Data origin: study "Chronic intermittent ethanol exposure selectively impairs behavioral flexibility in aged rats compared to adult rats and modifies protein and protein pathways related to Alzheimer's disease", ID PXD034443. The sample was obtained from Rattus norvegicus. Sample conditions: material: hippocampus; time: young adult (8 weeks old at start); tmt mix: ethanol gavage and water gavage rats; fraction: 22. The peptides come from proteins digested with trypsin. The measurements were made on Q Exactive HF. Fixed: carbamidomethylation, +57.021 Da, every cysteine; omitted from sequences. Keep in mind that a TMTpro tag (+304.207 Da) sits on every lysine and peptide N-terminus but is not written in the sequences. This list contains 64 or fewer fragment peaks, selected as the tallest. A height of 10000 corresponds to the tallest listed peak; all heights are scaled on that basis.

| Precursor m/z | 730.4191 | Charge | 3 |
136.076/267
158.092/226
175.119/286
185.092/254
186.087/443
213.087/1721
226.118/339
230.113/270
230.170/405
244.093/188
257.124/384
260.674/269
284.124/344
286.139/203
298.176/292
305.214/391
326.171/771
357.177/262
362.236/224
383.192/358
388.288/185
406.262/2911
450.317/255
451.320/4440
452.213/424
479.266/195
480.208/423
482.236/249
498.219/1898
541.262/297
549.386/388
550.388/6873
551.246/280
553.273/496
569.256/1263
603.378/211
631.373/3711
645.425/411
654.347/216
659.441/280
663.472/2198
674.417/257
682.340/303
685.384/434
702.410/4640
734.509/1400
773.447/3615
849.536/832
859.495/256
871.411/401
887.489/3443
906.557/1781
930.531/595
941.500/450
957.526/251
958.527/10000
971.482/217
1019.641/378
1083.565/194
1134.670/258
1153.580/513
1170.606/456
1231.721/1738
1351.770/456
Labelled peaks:
451.320,y1
550.388,y2
663.472,y3
734.509,y4
849.536,y5
906.557,y6
1019.641,y7
1134.670,y8
1231.721,y9
406.262,b1
631.373,b3
702.410,b4
773.447,b5
887.489,b6
958.527,b7
1170.606,b9
685.384,b4-NH3
941.500,b7-NH3
1153.580,b9-NH3
603.378,a3
674.417,a4
859.495,a6
930.531,a7
158.092,AN-CO internal
185.092,PD-CO internal
186.087,AN internal
213.087,PD internal
226.118,PQ internal
244.093,GDA internal
257.124,AAN internal
284.124,APD internal
286.139,DLG internal
326.171,PDL internal
357.177,LGDA internal
383.192,PDLG internal
482.236,PQAAN internal
498.219,PDLGD internal
553.273,PQAANA internal
569.256,PDLGDA internal
305.214,tag ion
First choice: TPQAANAPDLGDAIVK
Certainty: confident
Modifications: only the fixed ones | Chemical formula: C84[13C]14H163N21[15N]4O30 | Theoretical neutral mass: 2188.2349 Da | Mass error: +0.3 ppm | Backbone bonds with an ion: 14 of 15 | Protein: Similar to CG31653-PA, isoform CRA_a (Bltp3b, A6IFS5) | Residues: 293-308 | Neutral mass: 2188.235 Da